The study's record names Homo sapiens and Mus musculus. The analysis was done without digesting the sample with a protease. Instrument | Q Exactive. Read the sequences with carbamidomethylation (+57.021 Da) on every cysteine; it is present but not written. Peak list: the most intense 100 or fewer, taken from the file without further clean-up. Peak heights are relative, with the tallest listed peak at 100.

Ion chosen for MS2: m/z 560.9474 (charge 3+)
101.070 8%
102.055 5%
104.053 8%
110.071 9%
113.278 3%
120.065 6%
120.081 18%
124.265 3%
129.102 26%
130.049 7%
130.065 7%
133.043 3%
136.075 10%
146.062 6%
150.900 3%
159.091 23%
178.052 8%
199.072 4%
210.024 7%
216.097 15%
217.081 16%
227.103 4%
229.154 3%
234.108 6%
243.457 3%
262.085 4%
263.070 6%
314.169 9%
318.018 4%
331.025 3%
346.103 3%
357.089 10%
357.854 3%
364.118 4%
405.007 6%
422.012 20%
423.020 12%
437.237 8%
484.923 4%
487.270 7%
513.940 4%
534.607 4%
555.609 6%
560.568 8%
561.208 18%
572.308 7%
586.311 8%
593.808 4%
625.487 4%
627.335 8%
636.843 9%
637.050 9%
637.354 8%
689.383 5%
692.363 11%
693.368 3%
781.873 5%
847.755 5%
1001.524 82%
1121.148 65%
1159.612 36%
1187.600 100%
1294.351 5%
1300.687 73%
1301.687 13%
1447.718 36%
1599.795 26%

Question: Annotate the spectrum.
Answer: 1187.60 = b9, 1001.52 = b8, 1300.69 = b10, 1159.61 = a9, 1447.72 = b11, 159.09 = imm(W), 120.08 = imm(F), 217.08 = y2-NH3, 216.10 = y2-H2O, 1301.69 = b10 M+1, 314.17 = b5++, 101.07 = imm(Q), 627.34 = b5, 104.05 = imm(M), 437.24 = b7++, 234.11 = y2, 120.07 = y1, 102.06 = y1-H2O, 262.09 = int. M[+15.9949]N, 364.12 = y3-NH3

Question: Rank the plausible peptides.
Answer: RRAQDFVQWLM[+15.9949]NT
Confidence: 99%